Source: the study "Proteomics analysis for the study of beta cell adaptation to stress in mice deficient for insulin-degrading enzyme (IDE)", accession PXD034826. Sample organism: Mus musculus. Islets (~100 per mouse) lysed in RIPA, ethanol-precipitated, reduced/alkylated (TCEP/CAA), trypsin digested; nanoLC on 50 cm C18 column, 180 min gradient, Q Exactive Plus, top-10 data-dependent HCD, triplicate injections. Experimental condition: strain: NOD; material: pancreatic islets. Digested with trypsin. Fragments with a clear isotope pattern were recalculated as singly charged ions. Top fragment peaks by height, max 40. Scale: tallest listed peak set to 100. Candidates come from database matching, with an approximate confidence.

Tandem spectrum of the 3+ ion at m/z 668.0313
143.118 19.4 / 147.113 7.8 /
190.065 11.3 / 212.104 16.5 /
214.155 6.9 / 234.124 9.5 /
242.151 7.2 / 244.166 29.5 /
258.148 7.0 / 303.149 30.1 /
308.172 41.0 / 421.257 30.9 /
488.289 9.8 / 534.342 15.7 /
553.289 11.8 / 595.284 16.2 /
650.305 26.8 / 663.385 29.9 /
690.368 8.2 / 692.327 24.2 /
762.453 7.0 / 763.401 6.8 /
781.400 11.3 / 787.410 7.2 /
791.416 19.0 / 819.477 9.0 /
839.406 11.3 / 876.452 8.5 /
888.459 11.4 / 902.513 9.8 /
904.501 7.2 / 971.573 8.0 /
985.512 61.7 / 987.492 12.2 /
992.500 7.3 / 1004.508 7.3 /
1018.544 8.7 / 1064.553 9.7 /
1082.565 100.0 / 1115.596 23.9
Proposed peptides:
1. [Carbamidomethyl]-LHIIEVGTPPTGNQPFPK: 55%
2. LH[Carbamidomethyl]IIEVGTPPTGNQPFPK: 20%
Measured neutral mass: 2001.072 Da
Peaks accounted for for the leading candidate:
- 143.118: a1
- 147.113: y1
- 244.166: y2
- 258.148: internal VGT
- 308.172: b2
- 421.257: b3
- 488.289: y4
- 534.342: b4
- 595.284: internal PPTGNQ
- 663.385: b5
- 762.453: b6
- 787.410: y7
- 791.416: y15^2
- 819.477: b7
- 888.459: y8
- 902.513: b8-H2O
- 985.512: y9
- 1064.553: y10-H2O
- 1082.565: y10